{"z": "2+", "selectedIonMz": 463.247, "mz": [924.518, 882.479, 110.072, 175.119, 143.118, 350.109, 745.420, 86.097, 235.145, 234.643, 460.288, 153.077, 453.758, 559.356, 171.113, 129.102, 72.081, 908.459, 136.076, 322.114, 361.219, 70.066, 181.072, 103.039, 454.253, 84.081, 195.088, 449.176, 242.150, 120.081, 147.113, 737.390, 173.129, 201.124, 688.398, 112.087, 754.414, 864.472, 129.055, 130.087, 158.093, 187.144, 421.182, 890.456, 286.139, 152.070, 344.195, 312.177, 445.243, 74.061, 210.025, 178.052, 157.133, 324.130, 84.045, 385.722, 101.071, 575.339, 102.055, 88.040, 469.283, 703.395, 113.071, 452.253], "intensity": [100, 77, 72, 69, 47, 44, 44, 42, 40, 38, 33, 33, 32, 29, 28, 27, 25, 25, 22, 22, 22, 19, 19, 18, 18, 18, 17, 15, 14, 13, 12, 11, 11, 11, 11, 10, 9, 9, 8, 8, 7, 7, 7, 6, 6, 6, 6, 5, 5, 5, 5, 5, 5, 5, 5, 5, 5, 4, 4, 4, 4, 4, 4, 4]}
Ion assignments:
175.119	y_1 +R
361.219	y_3 +SV
460.288	y_4 +V
559.356	y_5 +V
688.398	y_6 +E
745.420	y_7 +G
181.072	b_1 +(+43.01)-H
158.093	y_1-NH3
344.195	y_3-NH3
153.077	a_1
286.139	internal GEV
72.081	imm V
84.045	imm E-H2O
102.055	imm E
110.072	imm H
112.087	imm R-NH3
Top candidate: (+43.01)-HGEVVSVR (90%)
Theoretical neutral mass: 924.4777 Da; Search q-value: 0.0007; Taxon: Saccharomyces cerevisiae; Neutral mass: 924.479 Da; Residues whose order the peaks leave open: S6-V7

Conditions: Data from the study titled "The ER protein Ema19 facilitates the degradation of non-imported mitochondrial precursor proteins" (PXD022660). The study's record names Chlamydomonas reinhardtii and Saccharomyces cerevisiae. For digestion, trypsin was used. The instrument in this experiment was Q Exactive HF. These are deconvoluted peaks, so an ion of higher charge, the precursor included, can appear at its 1+ m/z.